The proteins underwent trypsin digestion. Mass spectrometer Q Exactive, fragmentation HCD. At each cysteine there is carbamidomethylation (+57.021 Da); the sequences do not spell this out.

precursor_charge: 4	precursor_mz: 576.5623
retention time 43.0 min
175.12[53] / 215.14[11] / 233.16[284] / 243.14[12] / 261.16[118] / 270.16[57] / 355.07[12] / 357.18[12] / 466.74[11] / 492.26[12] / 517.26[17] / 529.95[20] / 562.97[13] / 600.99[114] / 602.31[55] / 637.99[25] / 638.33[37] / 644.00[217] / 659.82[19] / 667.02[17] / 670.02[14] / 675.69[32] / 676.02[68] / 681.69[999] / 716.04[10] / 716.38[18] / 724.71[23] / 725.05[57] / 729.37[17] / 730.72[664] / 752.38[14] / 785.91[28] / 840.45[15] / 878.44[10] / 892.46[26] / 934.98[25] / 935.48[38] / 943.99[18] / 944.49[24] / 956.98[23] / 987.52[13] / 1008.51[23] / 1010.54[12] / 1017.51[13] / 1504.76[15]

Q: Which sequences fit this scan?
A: IFLENVIRDAVTYTEHARR
Confidence: 99%
Other candidates: none found

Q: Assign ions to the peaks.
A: 681.69 y17³⁺; 730.72 y18³⁺; 233.16 a2; 644.00 y16³⁺; 261.16 b2; 600.99 y15³⁺; 270.16 y4²⁺; 602.31 y10²⁺; 175.12 y1; 785.91 y13-NH3²⁺; 892.46 y15-NH3²⁺; 956.98 y16-NH3²⁺; 529.95 y13³⁺; 659.82 y11²⁺; 729.37 y12-NH3²⁺; 517.26 y8²⁺; 752.38 y6-NH3; 562.97 y14³⁺; 357.18 internal LEN; 492.26 y12³⁺; 466.74 y7²⁺

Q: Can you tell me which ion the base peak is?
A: The ion at m/z 681.69 is y17³⁺, corresponding to the last 17 residues (LENVIRDAVTYTEHARR), charge 3+.

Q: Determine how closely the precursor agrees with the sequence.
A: The calculated m/z equals 576.5618; accordingly, the error equals +0.8 ppm.